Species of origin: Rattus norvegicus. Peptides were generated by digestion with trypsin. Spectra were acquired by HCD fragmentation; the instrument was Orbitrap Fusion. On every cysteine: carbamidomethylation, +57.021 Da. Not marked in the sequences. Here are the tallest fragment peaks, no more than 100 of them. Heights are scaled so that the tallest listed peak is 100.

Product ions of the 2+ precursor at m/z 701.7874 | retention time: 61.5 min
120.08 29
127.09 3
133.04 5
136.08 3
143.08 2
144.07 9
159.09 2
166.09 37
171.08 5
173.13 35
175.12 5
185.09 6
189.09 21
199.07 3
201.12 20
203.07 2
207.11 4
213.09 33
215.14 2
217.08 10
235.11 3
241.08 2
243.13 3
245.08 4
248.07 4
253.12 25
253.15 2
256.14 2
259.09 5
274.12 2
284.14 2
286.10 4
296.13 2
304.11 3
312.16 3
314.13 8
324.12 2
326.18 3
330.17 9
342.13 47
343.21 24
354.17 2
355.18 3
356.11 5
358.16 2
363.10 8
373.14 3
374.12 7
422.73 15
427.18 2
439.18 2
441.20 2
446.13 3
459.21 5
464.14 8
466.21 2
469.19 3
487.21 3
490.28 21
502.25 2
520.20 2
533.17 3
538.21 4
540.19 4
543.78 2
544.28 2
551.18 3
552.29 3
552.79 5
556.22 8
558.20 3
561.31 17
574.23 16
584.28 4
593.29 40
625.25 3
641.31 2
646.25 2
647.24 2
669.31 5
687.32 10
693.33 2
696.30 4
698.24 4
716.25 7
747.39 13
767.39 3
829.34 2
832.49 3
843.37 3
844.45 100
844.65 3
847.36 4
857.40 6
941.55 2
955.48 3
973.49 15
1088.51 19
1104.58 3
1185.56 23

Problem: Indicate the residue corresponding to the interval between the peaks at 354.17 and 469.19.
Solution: gap=115.02; residue=aspartate (D); residue mass=115.03

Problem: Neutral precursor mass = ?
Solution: Subtract 1.00728 from the m/z and multiply the result by 2: 1401.560 Da.

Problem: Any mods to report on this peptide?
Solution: Negative.

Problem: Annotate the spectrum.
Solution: 166.09 y1 +F; 253.12 y2 +S; 354.17 y3 +T; 469.19 y4 +D; 556.22 y5 +S; 716.25 y6 +C; 829.34 y7 +I; 201.12 b2 +SL; 330.17 b3 +E; 459.21 b4 +E; 574.23 b5 +D; 687.32 b6 +I; 847.36 b7 +C; 235.11 y2-H2O; 538.21 y5-H2O; 698.24 y6-H2O; 312.16 b3-H2O; 441.20 b4-H2O; 669.31 b6-H2O; 173.13 a2; 286.10 int. SDT-H2O; 304.11 int. SDT; 356.11 int. EED-H2O; 358.16 int. EDI; 363.10 int. CSD; 374.12 int. EED; 464.14 int. CSDT; 487.21 int. LEED; 120.08 imm(F); 133.04 imm(C(cam))

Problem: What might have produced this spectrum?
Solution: SLEEDICSDTSF (0.99)

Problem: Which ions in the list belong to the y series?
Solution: y1, y2, y3, y4, y5, y6 and y7.

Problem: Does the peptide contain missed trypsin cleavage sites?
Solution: None present.